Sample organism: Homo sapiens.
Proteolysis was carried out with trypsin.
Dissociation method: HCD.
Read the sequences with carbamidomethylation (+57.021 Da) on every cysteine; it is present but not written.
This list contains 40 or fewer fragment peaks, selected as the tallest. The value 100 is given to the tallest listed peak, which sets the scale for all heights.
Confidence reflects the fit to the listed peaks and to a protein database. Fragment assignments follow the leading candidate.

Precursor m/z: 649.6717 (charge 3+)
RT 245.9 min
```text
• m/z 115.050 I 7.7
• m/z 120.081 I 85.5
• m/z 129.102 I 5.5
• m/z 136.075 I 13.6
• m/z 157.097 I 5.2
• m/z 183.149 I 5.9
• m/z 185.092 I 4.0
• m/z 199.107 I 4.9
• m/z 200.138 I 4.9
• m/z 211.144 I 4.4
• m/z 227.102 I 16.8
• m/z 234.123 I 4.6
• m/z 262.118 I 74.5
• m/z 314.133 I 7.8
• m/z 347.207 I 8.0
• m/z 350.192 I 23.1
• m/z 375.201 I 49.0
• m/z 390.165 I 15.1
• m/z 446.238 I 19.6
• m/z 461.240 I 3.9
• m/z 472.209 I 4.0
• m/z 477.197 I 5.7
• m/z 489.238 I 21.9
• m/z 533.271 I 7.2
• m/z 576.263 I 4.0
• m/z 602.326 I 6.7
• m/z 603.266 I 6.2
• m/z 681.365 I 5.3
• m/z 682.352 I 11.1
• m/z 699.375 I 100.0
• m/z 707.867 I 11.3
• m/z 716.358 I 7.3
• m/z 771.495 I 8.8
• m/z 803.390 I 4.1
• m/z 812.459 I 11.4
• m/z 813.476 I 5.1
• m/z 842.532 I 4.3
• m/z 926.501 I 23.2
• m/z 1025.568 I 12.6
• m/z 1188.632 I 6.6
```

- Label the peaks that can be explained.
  {"489.238": "y5", "602.326": "y6", "699.375": "y7", "350.192": "y7++", "812.459": "y8", "926.501": "y9", "1025.568": "y10", "1188.632": "y11", "707.867": "y13++", "115.050": "b1", "262.118": "b2", "375.201": "b3", "446.238": "b4", "533.271": "b5", "129.102": "y1-H2O", "472.209": "y5-NH3", "682.352": "y7-NH3", "234.123": "a2", "347.207": "a3", "157.097": "int(SP-CO)", "183.149": "int(LP-CO)", "185.092": "int(SP)", "199.107": "int(PE-CO)", "211.144": "int(LP)", "227.102": "int(PE)", "314.133": "int(SPE)", "390.165": "int(PEY)", "477.197": "int(SPEY)", "716.358": "int(PEYVNL)", "120.081": "Imm-F", "136.075": "Imm-Y"}

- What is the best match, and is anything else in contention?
  (carb)-AFLASPEYVNLPINGNGK
Assignment confidence: very high, 99%

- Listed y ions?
  y5, y6, y7, y8, y9, y10, y11 and y13.

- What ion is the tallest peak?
  m/z 699.375 is labelled y7, which refers to the last 7 residues (PINGNGK), charge 1+.